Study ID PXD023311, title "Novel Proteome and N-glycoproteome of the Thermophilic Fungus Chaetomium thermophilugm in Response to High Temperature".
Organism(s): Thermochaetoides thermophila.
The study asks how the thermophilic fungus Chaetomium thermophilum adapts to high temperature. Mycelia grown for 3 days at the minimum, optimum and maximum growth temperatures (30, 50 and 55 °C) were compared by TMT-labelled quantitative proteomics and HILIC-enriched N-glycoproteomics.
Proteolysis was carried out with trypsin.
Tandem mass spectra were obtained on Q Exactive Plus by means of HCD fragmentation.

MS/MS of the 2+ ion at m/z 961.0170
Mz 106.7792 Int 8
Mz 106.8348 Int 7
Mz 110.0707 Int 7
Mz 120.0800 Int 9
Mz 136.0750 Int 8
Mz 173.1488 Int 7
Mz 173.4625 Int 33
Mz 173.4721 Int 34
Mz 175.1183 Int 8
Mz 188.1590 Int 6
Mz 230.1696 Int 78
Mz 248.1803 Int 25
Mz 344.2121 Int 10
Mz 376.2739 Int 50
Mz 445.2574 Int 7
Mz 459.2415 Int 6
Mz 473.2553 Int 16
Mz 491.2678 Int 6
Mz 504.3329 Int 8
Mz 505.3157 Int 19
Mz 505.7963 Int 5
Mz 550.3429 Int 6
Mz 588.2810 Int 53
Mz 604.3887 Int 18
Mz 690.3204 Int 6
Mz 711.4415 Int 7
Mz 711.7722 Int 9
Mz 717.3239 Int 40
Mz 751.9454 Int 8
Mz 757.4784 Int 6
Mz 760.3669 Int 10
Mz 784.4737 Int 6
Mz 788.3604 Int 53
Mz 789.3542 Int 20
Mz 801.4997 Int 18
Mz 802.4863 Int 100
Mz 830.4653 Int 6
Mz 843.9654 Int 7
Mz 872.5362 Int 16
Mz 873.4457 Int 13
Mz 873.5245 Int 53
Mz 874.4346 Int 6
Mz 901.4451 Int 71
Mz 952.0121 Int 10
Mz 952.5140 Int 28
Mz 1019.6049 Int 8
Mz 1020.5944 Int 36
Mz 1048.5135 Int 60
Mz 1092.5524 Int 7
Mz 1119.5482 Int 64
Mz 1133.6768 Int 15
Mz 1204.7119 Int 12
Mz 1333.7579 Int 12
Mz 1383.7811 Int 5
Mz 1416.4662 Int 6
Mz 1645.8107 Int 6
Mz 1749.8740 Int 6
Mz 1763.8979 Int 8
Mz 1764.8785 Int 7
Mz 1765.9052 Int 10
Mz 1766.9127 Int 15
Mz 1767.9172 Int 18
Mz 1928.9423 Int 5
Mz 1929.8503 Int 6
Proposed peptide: [TMT6plex]-NEDEALFAPTVQ[Deamidated]K[TMT6plex] (prob. 99%)
Modified residues: a TMT 6/10/11-plex tag on the N-terminus, deamidation on Q12 and a TMT 6/10/11-plex tag on K13; Chemical formula: C80[13C]8H139N17[15N]2O28; Cleavages seen: 11 of 12; Taxon: Chaetomium thermophilum; Precursor neutral mass: 1920.019 Da; Stretches of unproven order: P9-T10
Assignments: 120.0800 imm F, 230.1696 whole tag, 344.2121 b1, 376.2739 y1, 445.2574 a2, 473.2553 b2, 505.3157 y2, 588.2810 b3, 604.3887 y3, 717.3239 b4, 760.3669 a5, 784.4737 y5-H2O, 788.3604 b5, 802.4863 y5, 873.4457 a6, 873.5245 y6, 901.4451 b6, 952.0121 p-H2O 2+, 952.5140 p-NH3 2+, 1020.5944 y7, 1048.5135 b7, 1119.5482 b8, 1133.6768 y8, 1204.7119 y9, 1333.7579 y10